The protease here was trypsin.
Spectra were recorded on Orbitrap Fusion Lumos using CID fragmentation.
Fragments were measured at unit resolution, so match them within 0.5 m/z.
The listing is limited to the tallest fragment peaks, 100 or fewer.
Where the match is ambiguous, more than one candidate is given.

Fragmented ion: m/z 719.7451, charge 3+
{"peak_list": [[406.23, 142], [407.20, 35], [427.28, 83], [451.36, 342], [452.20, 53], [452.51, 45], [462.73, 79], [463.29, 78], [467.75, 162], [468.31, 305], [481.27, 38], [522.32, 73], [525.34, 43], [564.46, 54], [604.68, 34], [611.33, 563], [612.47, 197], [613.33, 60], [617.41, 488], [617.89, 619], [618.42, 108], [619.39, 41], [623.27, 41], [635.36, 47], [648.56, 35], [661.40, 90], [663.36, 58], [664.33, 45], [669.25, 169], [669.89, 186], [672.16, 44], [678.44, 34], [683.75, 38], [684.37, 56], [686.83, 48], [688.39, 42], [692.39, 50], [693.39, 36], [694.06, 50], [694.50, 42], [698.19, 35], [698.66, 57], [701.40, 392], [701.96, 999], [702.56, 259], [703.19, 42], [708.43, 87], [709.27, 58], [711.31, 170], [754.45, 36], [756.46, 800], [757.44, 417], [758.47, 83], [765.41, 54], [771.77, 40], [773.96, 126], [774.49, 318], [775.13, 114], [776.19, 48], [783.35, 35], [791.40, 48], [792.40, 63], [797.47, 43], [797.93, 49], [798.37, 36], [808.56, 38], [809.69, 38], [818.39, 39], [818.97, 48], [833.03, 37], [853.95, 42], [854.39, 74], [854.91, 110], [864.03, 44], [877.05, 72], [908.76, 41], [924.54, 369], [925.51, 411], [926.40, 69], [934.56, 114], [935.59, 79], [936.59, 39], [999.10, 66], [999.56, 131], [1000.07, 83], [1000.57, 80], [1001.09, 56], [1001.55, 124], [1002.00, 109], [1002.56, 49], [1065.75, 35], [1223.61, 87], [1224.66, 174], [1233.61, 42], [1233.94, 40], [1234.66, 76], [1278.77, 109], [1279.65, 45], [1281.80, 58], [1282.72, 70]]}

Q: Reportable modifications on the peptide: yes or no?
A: Yes. Mods: a TMTpro tag on the N-terminus, carbamidomethylation on C14 and a TMTpro tag on K15.

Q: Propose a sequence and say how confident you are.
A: [TMTpro]-TPPGVPAPSDPLLC[Carbamidomethyl]K[TMTpro]
Probability: 99%

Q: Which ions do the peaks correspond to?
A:
451.36: y1
611.33: y2
934.56: y5
467.75: y5++
1233.61: y8
617.41: y8++
701.40: y10++
406.23: b1
756.46: b5
427.28: b6++
924.54: b7
1223.61: b10
773.96: b13++
708.43: b12-H2O++
407.20: b1 iso1
452.20: y1 iso1
757.44: b5 iso1
935.59: y5 iso1

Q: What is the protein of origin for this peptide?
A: RNA-binding motif, single-stranded-interacting protein 2 (RBMS2, Q15434), residues 202 to 216.

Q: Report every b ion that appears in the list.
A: b1, b5, b6, b7, b10 and b13.